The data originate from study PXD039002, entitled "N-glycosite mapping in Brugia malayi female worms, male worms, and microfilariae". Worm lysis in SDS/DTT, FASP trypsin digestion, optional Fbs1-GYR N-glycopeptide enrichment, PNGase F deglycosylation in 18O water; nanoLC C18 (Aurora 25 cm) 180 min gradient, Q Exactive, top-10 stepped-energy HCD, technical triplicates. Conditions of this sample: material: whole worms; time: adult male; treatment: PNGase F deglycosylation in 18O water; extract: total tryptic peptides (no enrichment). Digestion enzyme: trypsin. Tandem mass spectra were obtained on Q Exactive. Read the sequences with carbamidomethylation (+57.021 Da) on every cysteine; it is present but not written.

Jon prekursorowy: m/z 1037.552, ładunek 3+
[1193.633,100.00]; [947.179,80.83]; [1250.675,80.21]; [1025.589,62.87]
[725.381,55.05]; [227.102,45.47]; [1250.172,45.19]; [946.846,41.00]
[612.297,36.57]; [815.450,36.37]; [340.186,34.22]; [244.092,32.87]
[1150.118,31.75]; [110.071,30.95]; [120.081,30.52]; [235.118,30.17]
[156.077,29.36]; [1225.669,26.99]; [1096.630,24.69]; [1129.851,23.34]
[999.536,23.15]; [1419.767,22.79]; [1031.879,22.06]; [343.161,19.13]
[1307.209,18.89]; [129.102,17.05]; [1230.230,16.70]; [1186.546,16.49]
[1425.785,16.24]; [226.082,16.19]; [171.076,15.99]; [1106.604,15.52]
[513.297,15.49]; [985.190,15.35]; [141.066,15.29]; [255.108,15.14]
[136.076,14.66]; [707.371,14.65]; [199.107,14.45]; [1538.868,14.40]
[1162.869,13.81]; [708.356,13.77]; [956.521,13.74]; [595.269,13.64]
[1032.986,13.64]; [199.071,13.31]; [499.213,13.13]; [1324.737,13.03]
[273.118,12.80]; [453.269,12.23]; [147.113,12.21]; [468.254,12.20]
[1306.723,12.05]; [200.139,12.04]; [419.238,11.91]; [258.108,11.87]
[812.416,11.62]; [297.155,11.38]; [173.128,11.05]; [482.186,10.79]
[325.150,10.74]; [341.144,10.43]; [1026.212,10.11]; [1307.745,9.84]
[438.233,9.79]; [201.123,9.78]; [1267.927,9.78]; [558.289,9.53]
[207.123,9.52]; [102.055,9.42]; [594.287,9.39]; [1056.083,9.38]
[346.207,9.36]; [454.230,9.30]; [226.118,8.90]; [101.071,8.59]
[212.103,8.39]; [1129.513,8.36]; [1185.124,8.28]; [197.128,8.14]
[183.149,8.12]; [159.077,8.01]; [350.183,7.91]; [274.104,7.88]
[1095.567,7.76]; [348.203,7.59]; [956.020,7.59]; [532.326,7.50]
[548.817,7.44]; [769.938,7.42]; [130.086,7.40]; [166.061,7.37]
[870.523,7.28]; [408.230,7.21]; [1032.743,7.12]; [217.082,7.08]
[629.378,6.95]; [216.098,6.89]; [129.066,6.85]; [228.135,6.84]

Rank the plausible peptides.
GTNPELISSTLSTDGVLTVEAPLPHLAIQH
Reliability: 0.99

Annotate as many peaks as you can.
1193.63 y23++; 947.18 y27+++ isotope; 1250.68 y24++ isotope; 1025.59 y9; 725.38 b7; 227.10 internal PE; 1250.17 y24++; 946.85 y27+++; 612.30 b6; 815.45 y7; 340.19 internal PEL; 1150.12 y22++; 110.07 immonium H; 235.12 internal PH; 156.08 y1; 1225.67 y11; 1096.63 y10; 999.54 y19++; 1419.77 y27++; 1031.88 prec-NH3+++; 1425.79 y13; 1106.60 y21++; 513.30 y9++; 141.07 b2-H2O; 255.11 b3-H2O; 707.37 b7-H2O; 199.11 internal PE-CO; 1538.87 y14; 708.36 b7-NH3; 956.52 y18++ isotope; 595.27 b6-NH3; 199.07 internal TD-H2O; 499.21 b5; 1324.74 y12; 273.12 b3; 453.27 internal PELI; 468.25 y4; 1306.72 y25++; 419.24 internal PHLA; 812.42 b8; 173.13 internal IS-CO; 482.19 b5-NH3; 341.14 internal NPE; 201.12 internal IS; 207.12 internal PH-CO; 102.06 immonium E; 594.29 b6-H2O; 1056.08 y20++; 454.23 internal NPEL; 226.12 y4-NH3++; 101.07 immonium Q; 212.10 internal NP; 1185.12 y23-NH3++; 159.08 b2; 274.10 internal TDG; 1095.57 b11-H2O; 348.20 internal LPH; 956.02 y18++; 532.33 internal PHLAI; 548.82 y10++; 769.94 y14++; 408.23 y7++; 217.08 internal TD; 629.38 internal PLPHLA; 216.10 internal TN